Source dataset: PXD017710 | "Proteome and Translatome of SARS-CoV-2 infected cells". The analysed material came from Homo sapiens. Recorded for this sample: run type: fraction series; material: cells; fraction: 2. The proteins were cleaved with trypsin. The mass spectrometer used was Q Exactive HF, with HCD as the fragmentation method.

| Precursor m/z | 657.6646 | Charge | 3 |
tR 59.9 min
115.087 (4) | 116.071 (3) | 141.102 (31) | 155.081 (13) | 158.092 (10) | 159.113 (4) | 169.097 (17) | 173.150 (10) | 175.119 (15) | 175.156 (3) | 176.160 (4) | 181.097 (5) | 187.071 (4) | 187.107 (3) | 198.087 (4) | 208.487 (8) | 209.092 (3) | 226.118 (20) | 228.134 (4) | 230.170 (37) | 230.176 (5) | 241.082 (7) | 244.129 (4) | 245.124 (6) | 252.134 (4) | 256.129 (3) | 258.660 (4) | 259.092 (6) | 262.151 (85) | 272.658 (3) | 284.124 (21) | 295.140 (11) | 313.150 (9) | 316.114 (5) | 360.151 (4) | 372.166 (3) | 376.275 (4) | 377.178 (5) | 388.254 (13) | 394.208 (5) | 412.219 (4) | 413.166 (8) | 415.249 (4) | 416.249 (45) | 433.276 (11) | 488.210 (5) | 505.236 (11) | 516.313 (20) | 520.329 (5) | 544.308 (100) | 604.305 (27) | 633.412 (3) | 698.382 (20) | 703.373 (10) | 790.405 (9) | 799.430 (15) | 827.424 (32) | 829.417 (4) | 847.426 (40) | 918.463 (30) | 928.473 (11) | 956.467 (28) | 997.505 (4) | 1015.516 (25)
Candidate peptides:
  [TMT6plex]-WQPGEEPAGSVVQDSR (secure)
Modified residues: a TMT 6/10/11-plex tag on the N-terminus; Formula: C82[13C]4H132N23[15N]O29; Monoisotopic mass: 1969.9697 Da; Precursor error: +1.2 ppm; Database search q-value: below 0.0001; Taxon: Homo sapiens; Order not shown by the fragments: P3-G4
Fragment assignments: PA-CO internal (141.102); PG internal (155.081); y1-NH3 (158.092); SV-CO internal (159.113); PA internal (169.097); y1 (175.119); GE internal (187.071); SV internal (187.107); QP internal (226.118); VQ internal (228.134); cleaved tag (230.170); EE-H2O internal (241.082); GSV internal (244.129); y2-NH3 (245.124); EE internal (259.092); y2 (262.151); PGE internal (284.124); PAGS internal (313.150); GEE internal (316.114); y3-NH3 (360.151); y3 (377.178); a1 (388.254); PAGSV internal (412.219); PGEE internal (413.166); b1 (416.249); y4-NH3 (488.210); y4 (505.236); a2 (516.313); b2 (544.308); y5 (604.305); b4 (698.382); y6 (703.373); y7 (790.405); a5 (799.430); b5 (827.424); y8-H2O (829.417); y8 (847.426); y9 (918.463); a6 (928.473); b6 (956.467); y10-H2O (997.505); y10 (1015.516)